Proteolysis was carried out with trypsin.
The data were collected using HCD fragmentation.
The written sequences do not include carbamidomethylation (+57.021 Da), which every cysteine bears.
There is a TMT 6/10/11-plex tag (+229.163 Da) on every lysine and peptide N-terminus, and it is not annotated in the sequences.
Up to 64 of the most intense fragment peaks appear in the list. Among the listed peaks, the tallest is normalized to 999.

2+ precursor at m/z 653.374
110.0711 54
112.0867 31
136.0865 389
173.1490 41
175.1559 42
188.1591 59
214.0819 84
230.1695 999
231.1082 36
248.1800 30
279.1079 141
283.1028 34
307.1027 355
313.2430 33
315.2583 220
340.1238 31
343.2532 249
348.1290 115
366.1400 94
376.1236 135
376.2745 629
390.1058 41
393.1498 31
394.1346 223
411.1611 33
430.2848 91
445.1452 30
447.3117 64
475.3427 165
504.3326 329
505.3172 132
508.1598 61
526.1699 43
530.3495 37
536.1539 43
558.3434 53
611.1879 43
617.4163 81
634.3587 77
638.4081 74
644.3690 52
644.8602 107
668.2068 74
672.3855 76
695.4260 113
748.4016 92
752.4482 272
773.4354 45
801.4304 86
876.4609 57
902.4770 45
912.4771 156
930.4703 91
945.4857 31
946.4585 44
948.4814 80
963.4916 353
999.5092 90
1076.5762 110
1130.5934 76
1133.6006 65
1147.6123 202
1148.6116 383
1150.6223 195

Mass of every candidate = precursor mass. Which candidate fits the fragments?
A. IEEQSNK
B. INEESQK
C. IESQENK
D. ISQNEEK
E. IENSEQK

It's D: ISQNEEK.

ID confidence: confident, 99%
Fragment ions: y1 +K (376.27) | y2 +E (505.32) | y3 +E (634.36) | y4 +N (748.40) | y5 +Q (876.46) | y6 +S (963.49) | b1 +I (343.25) | b2 +S (430.28) | b3 +Q (558.34) | b4 +N (672.39) | b5 +E (801.43) | b6 +E (930.47) | y6-H2O (945.49) | y6-NH3 (946.46) | a1 (315.26) | a3 (530.35) | a5 (773.44) | a6 (902.48) | precursor-H2O++ (644.37) | precursor-NH3++ (644.86) | cleaved tag (230.17)